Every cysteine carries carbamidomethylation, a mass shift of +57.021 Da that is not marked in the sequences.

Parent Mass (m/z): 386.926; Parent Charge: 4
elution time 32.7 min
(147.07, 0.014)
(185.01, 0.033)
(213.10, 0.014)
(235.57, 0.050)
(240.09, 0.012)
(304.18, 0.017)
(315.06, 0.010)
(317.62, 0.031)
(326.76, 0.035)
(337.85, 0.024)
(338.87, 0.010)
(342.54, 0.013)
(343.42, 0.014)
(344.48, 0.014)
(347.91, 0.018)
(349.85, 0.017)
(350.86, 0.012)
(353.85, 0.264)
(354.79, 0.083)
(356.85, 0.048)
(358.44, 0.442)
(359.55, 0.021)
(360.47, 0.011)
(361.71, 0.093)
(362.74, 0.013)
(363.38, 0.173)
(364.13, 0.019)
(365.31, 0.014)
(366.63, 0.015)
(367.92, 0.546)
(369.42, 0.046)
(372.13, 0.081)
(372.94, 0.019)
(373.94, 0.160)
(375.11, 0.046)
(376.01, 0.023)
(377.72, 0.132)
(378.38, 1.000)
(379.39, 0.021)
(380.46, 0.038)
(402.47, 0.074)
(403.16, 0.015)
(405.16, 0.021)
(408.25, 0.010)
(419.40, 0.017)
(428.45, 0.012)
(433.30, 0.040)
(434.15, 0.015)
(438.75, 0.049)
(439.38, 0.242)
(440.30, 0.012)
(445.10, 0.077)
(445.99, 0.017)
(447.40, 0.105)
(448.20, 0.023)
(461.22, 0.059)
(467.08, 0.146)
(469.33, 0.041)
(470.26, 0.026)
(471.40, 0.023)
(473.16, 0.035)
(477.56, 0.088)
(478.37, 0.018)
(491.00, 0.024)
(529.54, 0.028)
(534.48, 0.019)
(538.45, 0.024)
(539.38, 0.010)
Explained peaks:
- 467.08: b13^3
- 447.40: y8^2
- 477.56: y13^3
Candidates, best first:
- DPQHSSNATHHADK: 99%
Mods: none | Theoretical neutral mass: 1543.6764 Da | Cleavages seen: 3 of 13 | Protein: Anion exchange protein (Slc4a4, E9Q8N8) | Stretches of unproven order: P2-S6, N7-D13

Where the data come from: Source species: Mus musculus. Sample conditions: material: hippocampus; time: 9 months of age; extract: TiO2-enriched phosphopeptides. For digestion, trypsin was used. Instrument: LTQ Orbitrap Elite (fragmentation by CID). The fragment scans are low resolution (about ±0.5 m/z).